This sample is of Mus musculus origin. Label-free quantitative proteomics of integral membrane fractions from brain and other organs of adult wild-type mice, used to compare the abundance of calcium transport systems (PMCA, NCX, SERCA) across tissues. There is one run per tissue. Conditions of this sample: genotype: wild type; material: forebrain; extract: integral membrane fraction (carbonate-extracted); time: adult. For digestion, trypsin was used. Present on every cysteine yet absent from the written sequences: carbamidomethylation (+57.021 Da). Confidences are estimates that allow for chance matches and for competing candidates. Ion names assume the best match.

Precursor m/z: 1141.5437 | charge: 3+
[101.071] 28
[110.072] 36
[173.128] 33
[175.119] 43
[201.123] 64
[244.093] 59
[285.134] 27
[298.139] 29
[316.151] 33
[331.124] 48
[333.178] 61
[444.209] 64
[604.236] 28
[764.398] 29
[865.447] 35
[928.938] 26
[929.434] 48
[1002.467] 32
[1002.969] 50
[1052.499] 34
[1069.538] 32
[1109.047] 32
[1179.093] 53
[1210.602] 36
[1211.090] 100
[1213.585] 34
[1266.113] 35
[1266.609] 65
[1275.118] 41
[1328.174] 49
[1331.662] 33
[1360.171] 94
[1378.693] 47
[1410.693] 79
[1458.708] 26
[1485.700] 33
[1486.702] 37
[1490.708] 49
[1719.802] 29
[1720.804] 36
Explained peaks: [(101.071, "imm(Q)"), (110.072, "imm(H)"), (173.128, "a2"), (175.119, "y1"), (201.123, "b2"), (244.093, "DQ internal"), (285.134, "FH internal"), (298.139, "b3-H2O"), (316.151, "b3"), (331.124, "SDQ internal"), (444.209, "b4"), (604.236, "b5"), (764.398, "y6"), (865.447, "y7"), (928.938, "y18^2"), (929.434, "y18^2+i"), (1002.467, "y19^2"), (1002.969, "y19^2+i"), (1052.499, "y9-NH3"), (1069.538, "y9"), (1210.602, "y23^2"), (1213.585, "y11"), (1266.113, "y24-NH3^2"), (1266.609, "y24-NH3^2+i"), (1485.700, "y15"), (1486.702, "b29^2"), (1719.802, "y17"), (1720.804, "y17+i")]
Rank 1: LSDQCTGLQGFLVFHSFGGGTGSGFTSLLM(+15.99)ER [probable, 90%]
Mods: oxidation on M30
Explained intensity: 62%
Bonds covered: 15 of 31
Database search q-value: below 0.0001
Species: Mus musculus